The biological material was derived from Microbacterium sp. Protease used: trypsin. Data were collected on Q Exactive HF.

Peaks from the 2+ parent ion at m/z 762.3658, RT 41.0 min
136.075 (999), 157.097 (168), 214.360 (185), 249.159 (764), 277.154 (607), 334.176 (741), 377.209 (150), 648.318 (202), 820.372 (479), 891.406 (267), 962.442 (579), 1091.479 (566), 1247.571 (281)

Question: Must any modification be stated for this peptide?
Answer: No, nothing to report.

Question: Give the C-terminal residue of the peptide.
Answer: That is lysine (K).

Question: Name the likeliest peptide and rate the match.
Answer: LYGVEAAGDGVDTEK
Assignment confidence: 0.99

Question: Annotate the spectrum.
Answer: 136.075 -> imm(Y), 157.097 -> GV internal, 249.159 -> a2, 277.154 -> b2, 334.176 -> b3, 648.318 -> y6, 820.372 -> y8, 891.406 -> y9, 962.442 -> y10, 1091.479 -> y11, 1247.571 -> y13

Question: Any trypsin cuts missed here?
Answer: None were missed.